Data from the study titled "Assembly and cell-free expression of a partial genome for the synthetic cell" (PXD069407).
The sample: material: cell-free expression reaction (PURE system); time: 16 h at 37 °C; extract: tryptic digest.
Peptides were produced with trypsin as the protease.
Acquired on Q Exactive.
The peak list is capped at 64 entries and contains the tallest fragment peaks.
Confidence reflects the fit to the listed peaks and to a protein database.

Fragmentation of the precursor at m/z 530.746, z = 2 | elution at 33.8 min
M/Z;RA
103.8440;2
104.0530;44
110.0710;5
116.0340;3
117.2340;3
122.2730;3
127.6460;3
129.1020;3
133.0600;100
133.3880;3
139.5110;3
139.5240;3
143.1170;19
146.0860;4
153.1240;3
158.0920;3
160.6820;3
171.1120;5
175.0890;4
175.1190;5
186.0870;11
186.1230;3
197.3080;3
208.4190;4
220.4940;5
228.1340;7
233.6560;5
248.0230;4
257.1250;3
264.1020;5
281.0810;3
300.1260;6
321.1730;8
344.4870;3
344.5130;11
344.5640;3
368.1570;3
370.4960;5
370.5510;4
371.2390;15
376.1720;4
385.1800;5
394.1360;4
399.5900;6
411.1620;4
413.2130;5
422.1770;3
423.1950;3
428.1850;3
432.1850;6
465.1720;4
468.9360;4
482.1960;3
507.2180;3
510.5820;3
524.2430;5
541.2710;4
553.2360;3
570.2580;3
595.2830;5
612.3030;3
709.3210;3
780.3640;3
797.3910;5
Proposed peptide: INNAGAANAMN, 0.99
Monoisotopic mass: 1059.4767 Da
Intensity explained: 49%
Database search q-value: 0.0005
From protein: Glycerol-3-phosphate acyltransferase (plsB, P58130)
Observed mass: 1059.477 Da
Cleavage: one end was not made by the enzyme
Fragment matches:
mz,ion
133.0600,y1
104.0530,imm(M)
186.0870,int. NA
228.1340,b2
797.3910,b9
264.1020,y2
413.2130,b4
595.2830,b7-17
524.2430,b6-17
541.2710,b6
116.0340,y1-17
780.3640,b9-17
709.3210,b8-17
158.0920,int. NA-28
257.1250,int. AAN
612.3030,b7